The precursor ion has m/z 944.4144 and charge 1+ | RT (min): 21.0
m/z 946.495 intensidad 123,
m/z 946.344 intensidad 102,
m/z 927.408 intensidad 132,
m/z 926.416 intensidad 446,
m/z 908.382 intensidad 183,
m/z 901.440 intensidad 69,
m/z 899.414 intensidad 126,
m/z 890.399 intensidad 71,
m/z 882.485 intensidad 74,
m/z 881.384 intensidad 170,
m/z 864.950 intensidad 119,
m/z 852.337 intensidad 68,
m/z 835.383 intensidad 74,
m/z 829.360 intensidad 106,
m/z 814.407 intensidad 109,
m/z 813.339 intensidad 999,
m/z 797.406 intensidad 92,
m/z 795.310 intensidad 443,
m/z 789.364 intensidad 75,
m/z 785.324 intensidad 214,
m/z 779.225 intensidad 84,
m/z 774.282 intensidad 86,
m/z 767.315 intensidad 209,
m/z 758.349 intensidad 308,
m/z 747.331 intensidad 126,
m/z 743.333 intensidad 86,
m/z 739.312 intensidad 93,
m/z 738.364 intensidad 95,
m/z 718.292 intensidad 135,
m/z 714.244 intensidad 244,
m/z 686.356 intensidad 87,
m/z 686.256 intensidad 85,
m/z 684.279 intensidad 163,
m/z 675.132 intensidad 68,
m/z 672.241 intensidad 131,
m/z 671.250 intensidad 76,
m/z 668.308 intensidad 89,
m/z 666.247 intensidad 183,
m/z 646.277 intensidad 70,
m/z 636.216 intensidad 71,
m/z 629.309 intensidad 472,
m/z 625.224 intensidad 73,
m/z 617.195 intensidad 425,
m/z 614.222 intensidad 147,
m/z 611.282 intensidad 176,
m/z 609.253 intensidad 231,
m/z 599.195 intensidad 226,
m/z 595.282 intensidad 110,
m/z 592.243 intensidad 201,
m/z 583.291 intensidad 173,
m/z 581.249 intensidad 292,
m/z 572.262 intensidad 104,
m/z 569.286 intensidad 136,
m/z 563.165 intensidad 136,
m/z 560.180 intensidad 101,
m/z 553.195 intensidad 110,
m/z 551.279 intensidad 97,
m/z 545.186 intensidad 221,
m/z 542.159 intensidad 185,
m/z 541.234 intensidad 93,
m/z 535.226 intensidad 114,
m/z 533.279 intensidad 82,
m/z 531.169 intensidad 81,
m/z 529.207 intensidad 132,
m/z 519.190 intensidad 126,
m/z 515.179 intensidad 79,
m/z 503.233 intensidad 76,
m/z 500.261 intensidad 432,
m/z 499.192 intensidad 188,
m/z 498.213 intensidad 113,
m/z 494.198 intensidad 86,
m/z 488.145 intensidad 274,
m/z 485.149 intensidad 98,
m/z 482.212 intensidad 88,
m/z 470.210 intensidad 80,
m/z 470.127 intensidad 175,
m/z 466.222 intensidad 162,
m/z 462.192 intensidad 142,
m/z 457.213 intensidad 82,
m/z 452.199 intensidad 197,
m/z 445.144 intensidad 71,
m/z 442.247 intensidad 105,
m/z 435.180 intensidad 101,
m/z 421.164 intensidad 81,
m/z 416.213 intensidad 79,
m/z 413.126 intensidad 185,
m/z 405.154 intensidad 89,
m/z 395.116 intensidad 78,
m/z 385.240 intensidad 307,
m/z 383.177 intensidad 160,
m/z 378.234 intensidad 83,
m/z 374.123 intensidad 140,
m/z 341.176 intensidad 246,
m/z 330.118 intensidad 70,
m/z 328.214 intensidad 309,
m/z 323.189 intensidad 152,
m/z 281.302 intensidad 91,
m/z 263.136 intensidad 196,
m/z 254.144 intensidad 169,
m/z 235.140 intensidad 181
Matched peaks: 328.214 = y3, 385.240 = y4, 500.261 = y5, 629.309 = y6, 758.349 = y7, 445.144 = b4, 560.180 = b5, 617.195 = b6, 714.244 = b7, 813.339 = b8, 611.282 = y6-H2O, 542.159 = b5-H2O, 599.195 = b6-H2O, 795.310 = b8-H2O, 686.256 = a7, 785.324 = a8, 926.416 = precursor-H2O, 927.408 = precursor-NH3, 254.144 = int. GPV
Candidates:
1) GEEEDGPVL	very strong
Modifications: none | Chemical formula: C39H61N9O18 | Calculated monoisotopic mass: 943.4135 Da | Mass error: -6.7 ppm | Intensity explained: 37% | Protein: ADP-ribosylation factor-like protein 6-interacting protein 4 (ARL6IP4, Q66PJ3) | Order taken from the database: G1-E2

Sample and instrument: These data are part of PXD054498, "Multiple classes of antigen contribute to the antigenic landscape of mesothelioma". Taxon: Homo sapiens. Data were acquired on peptides that had not been treated with a protease. The mass spectrometer used for acquisition was Bruker Daltonics timsTOF series.